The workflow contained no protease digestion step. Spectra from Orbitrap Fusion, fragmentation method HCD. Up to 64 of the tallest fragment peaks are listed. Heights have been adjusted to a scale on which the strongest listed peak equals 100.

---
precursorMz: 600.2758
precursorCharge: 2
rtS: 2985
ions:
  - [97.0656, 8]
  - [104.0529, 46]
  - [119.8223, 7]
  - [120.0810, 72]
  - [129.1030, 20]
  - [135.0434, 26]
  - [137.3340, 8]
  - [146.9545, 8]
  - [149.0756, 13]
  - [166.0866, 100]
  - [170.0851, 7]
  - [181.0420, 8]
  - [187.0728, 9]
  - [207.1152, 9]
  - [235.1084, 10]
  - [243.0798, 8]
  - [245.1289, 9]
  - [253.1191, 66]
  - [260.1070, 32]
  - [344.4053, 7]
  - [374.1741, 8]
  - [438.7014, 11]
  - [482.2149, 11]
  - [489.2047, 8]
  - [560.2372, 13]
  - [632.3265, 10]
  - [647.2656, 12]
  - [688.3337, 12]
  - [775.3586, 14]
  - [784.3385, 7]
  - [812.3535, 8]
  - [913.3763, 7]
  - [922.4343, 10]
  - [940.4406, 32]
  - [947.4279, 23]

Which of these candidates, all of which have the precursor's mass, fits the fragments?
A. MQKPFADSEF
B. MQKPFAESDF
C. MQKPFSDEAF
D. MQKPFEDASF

Option: D; peptide: MQKPFEDASF. Matched b and y ions per candidate: 5 for A, 5 for B, 6 for C and 8 for D.

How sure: very high
Interpreted peaks: y1+ at 166.09, immonium F at 120.08, y2+ at 253.12, immonium M at 104.05, y8+ at 940.44, b2+ at 260.11, b8+ at 947.43, PFEDA internal at 560.24, PFEDAS internal at 647.27, b7++ at 438.70, y8-H2O+ at 922.43, y2-H2O+ at 235.11, b5+ at 632.33, PF internal at 245.13, DA internal at 187.07, b2-NH3+ at 243.08, y7+ at 812.35, PFE internal at 374.17